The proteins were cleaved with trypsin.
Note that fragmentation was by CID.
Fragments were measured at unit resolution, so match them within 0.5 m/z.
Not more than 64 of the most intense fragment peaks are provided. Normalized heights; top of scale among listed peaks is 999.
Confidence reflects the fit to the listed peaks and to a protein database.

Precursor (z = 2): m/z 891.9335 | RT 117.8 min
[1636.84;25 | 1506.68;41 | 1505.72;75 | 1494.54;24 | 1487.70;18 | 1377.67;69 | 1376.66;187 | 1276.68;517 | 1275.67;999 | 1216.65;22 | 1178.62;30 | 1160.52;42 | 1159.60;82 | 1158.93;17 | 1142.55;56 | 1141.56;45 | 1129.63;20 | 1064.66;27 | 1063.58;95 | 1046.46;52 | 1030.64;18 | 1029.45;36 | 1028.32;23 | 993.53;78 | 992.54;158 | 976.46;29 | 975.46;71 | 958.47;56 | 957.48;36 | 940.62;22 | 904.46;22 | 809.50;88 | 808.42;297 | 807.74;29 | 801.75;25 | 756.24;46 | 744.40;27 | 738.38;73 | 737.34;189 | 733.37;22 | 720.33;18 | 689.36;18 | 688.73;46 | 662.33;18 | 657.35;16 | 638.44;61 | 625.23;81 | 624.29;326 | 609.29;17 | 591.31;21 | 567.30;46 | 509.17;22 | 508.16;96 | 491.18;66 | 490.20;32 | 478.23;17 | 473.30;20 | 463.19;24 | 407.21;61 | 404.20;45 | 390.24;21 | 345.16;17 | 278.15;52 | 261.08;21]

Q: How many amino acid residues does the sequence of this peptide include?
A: Number of residues: 17.

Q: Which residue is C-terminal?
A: K, that is, lysine.

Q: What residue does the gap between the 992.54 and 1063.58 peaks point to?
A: gap=71.04; residue=alanine (A); residue mass=71.04

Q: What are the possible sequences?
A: YNETPDALAALGYDAAK - confident

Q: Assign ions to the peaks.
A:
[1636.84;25 b16 | 1506.68;41 y15 isotope | 1505.72;75 y15 | 1494.54;24 b14 | 1487.70;18 y15-H2O | 1377.67;69 y14 isotope | 1376.66;187 y14 | 1276.68;517 y13 isotope | 1275.67;999 y13 | 1216.65;22 b12 | 1178.62;30 y12 | 1160.52;42 unknown | 1159.60;82 b11 | 1158.93;17 unknown | 1142.55;56 b11-NH3 | 1141.56;45 b11-H2O | 1129.63;20 unknown | 1064.66;27 y11 isotope | 1063.58;95 y11 | 1046.46;52 b10 | 1030.64;18 b10-NH3 isotope | 1029.45;36 b10-NH3 | 1028.32;23 unknown | 993.53;78 y10 isotope | 992.54;158 y10 | 976.46;29 b9 isotope | 975.46;71 b9 | 958.47;56 b9-NH3 | 957.48;36 b9-H2O | 940.62;22 unknown | 904.46;22 b8 | 809.50;88 y8 isotope | 808.42;297 y8 | 807.74;29 unknown | 801.75;25 unknown | 756.24;46 unknown | 744.40;27 y15-H2O++ | 738.38;73 y7 isotope | 737.34;189 y7 | 733.37;22 unknown | 720.33;18 unknown | 689.36;18 unknown | 688.73;46 unknown | 662.33;18 unknown | 657.35;16 unknown | 638.44;61 y13++ | 625.23;81 y6 isotope | 624.29;326 y6 | 609.29;17 unknown | 591.31;21 unknown | 567.30;46 y5 | 509.17;22 b4 isotope | 508.16;96 b4 | 491.18;66 b4-NH3 | 490.20;32 b4-H2O | 478.23;17 unknown | 473.30;20 unknown | 463.19;24 unknown | 407.21;61 b3 | 404.20;45 y4 | 390.24;21 b3-NH3 | 345.16;17 unknown | 278.15;52 b2 | 261.08;21 b2-NH3]

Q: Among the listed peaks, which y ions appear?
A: y4, y5, y6, y7, y8, y10, y11, y12, y13, y14 and y15.

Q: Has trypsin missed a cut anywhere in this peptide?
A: No missed cleavages.